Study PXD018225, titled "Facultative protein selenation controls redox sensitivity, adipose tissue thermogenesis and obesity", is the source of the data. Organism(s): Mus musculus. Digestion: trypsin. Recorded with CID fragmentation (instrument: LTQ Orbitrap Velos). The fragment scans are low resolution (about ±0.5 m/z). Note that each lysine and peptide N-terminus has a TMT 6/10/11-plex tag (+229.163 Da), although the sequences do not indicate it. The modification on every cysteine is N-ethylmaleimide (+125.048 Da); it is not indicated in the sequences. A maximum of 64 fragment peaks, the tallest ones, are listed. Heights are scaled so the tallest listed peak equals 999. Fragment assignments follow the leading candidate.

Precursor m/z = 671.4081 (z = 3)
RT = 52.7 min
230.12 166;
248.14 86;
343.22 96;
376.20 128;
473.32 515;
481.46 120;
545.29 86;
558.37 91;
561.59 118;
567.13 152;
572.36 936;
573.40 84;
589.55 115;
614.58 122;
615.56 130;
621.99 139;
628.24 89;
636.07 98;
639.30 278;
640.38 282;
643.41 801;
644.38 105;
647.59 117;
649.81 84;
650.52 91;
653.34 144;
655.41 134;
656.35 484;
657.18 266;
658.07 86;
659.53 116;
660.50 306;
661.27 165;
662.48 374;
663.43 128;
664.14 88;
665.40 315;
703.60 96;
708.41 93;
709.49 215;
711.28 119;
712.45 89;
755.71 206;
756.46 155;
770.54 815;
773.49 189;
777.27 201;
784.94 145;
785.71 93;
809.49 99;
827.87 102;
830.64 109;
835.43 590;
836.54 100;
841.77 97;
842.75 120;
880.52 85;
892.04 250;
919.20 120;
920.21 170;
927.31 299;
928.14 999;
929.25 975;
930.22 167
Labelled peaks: 376.20 -> y1, 473.32 -> y2, 830.64 -> y3, 545.29 -> y5^2, 784.94 -> y9^2, 835.43 -> y10^2, 343.22 -> b1, 662.48 -> b4, 809.49 -> b5, 770.54 -> b9^2, 665.40 -> precursor-H2O^3, 663.43 -> b4 iso1
Candidate: LTFAFNQMKPK
Conf.: 99%
Precursor mass error: +6.3 ppm
Share of listed intensity explained: 24%
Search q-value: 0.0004
Protein's organism: Mus musculus
Precursor neutral mass: 2011.202 Da